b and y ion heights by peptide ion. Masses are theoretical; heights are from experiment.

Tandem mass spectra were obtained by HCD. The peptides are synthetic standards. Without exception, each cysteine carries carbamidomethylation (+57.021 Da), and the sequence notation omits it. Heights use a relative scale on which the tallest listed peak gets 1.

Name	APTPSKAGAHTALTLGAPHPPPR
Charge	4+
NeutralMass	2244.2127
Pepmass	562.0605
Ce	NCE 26
mass/charge  rel_int  annotation
169.097  0.25  b2
233.642  0.10  y4 2+
270.145  0.24  b3
350.698  0.22  y6 2+
369.224  0.07  y3
414.727  0.08  y8 2+
459.743  0.07  b10 2+
466.277  0.74  y4
521.793  0.17  y10 2+
545.786  0.12  b12 2+
578.335  0.20  y11 2+
593.988  0.24  b19 3+
613.854  0.31  y12 2+
652.852  0.07  b14 2+
653.362  0.16  b7
659.366  1.00  y20 3+
664.378  0.23  y13 2+
693.048  0.47  y21 3+
700.389  0.16  y6
737.904  0.16  b16 2+
773.423  0.20  b17 2+
828.448  0.07  y8
832.455  0.07  y17 2+
890.479  0.08  b19 2+
918.479  0.08  b10
//

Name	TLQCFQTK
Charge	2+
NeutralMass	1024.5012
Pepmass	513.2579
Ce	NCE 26
mass/charge  rel_int  annotation
147.113  0.04  y1
215.139  0.34  b2
248.160  0.11  y2
343.198  0.05  b3
376.219  0.05  y3
406.192  0.24  y6 2+
462.734  0.11  y7 2+
503.228  0.02  b4
523.287  0.13  y4
683.318  0.44  y5
811.377  1.00  y6
924.461  0.04  y7
//

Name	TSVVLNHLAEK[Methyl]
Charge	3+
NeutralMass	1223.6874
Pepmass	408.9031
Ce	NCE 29
mass/charge  rel_int  annotation
161.128  0.27  y1
189.087  0.50  b2
288.155  0.04  b3
290.171  0.12  y2
306.179  0.29  y5 2+
361.208  0.46  y3
363.201  0.44  y6 2+
419.743  0.70  y7 2+
469.277  0.93  y8 2+
474.292  0.51  y4
518.811  0.23  y9 2+
562.327  0.14  y10 2+
611.351  0.55  y5
725.394  0.92  y6
838.478  1.00  y7
937.547  0.30  y8
//

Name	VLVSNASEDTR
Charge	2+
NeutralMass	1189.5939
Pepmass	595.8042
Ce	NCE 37
mass/charge  rel_int  annotation
175.119  0.09  y1
213.160  0.96  b2
276.167  0.98  y2
312.228  0.04  b3
391.194  0.08  y3
520.236  0.07  y4
607.268  0.26  y5
678.305  0.22  y6
792.348  0.26  y7
879.380  1.00  y8
978.449  0.72  y9
1091.533  0.07  y10
//

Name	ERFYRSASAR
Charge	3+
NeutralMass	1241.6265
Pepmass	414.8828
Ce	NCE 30
mass/charge  rel_int  annotation
175.119  0.23  y1
286.151  0.08  b2
324.183  0.08  y6 2+
333.188  0.38  y3
376.696  0.23  b5 2+
404.225  0.31  y4
405.714  0.31  y7 2+
433.219  0.15  b3
479.249  1.00  y8 2+
491.257  0.46  y5
499.246  0.15  b8 2+
534.765  0.23  b9 2+
596.283  0.15  b4
//

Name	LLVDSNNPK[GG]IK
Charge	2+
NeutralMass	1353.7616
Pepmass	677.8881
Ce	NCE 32
mass/charge  rel_int  annotation
147.113  0.13  y1
227.175  0.84  b2
260.197  0.06  y2
441.271  0.04  b4
457.756  0.03  y7 2+
515.270  0.05  y8 2+
564.804  0.05  y9 2+
599.388  0.63  y4
713.430  0.16  y5
827.473  0.18  y6
914.505  0.45  y7
1029.532  1.00  y8
1128.601  0.86  y9
1241.685  0.05  y10
//

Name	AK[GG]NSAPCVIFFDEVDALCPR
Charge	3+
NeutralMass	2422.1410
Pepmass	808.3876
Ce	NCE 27
mass/charge  rel_int  annotation
175.119  0.20  y1
272.172  0.50  y2
314.182  0.13  b2
422.193  0.15  b7 2+
432.202  0.80  y3
471.727  0.13  b8 2+
528.269  0.24  b9 2+
545.286  0.40  y4
586.294  0.53  b5
616.324  0.50  y5
731.350  1.00  y6
830.419  0.54  y7
942.446  0.55  b8
959.461  0.35  y8
1055.530  0.74  b9
1074.488  0.67  y9
1202.599  0.23  b10
1221.557  0.44  y10
1368.625  0.50  y11
//

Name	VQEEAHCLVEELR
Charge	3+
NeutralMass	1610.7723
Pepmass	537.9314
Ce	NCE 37
mass/charge  rel_int  annotation
175.119  0.34  y1
228.134  0.27  b2
288.203  0.76  y2
357.177  0.02  b3
417.246  0.26  y3
427.677  0.02  b7 2+
484.219  0.03  b8 2+
528.269  0.58  y8 2+
546.288  0.51  y4
563.787  0.14  y9 2+
628.309  0.07  y10 2+
645.357  0.51  y5
692.830  0.13  y11 2+
694.315  0.02  b6
756.859  0.02  y12 2+
758.441  0.57  y6
854.346  0.01  b7
918.471  1.00  y7
967.430  0.01  b8
1055.530  0.22  y8
1126.567  0.11  y9
1255.610  0.05  y10
//

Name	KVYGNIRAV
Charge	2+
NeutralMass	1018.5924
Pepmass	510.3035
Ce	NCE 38
mass/charge  rel_int  annotation
228.171  0.08  b2
345.224  0.05  y3
391.234  0.01  b3
458.309  0.05  y4
572.352  0.04  y5
629.373  0.30  y6
792.436  1.00  y7
891.505  0.36  y8
//

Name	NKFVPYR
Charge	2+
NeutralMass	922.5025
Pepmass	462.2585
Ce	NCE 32
mass/charge  rel_int  annotation
175.119  0.11  y1
243.145  0.10  b2
390.214  0.11  b3
405.237  0.06  y6 2+
435.235  0.38  y3
489.282  0.03  b4
534.303  0.46  y4
681.372  1.00  y5
809.467  0.02  y6
//

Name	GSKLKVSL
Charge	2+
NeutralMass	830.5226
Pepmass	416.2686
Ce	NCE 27
mass/charge  rel_int  annotation
132.102  0.61  y1
145.061  0.17  b2
219.134  1.00  y2
273.156  0.14  b3
307.205  0.12  b6 2+
318.202  0.09  y3
344.242  0.54  y6 2+
350.721  0.30  b7 2+
386.240  0.34  b4
387.758  0.37  y7 2+
446.297  0.42  y4
514.335  0.21  b5
559.381  0.96  y5
613.403  0.46  b6
687.476  0.36  y6
//

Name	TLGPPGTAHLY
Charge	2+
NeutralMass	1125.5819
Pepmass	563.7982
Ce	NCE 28
mass/charge  rel_int  annotation
182.081  0.05  y1
215.139  0.41  b2
272.160  0.14  b3
295.165  0.05  y2
369.213  0.02  b4
379.695  0.09  y7 2+
416.719  0.01  b9 2+
428.222  0.78  y8 2+
432.224  0.07  y3
456.732  0.35  y9 2+
473.261  0.01  b10 2+
503.261  0.03  y4
513.274  0.03  y10 2+
604.309  0.02  y5
661.330  0.10  y6
758.383  0.76  y7
832.431  0.02  b9
855.436  0.22  y8
912.457  1.00  y9
//

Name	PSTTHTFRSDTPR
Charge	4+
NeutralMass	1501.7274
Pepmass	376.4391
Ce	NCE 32
mass/charge  rel_int  annotation
175.119  0.46  y1
185.092  0.15  b2
272.172  0.24  y2
372.856  0.43  y9 3+
373.219  0.40  y3
406.539  0.11  y10 3+
439.728  0.34  y7 2+
440.221  0.27  y11 3+
469.232  0.13  y12 3+
490.251  1.00  y8 2+
558.781  0.73  y9 2+
575.278  0.18  y5
609.305  0.74  y10 2+
659.829  0.10  y11 2+
//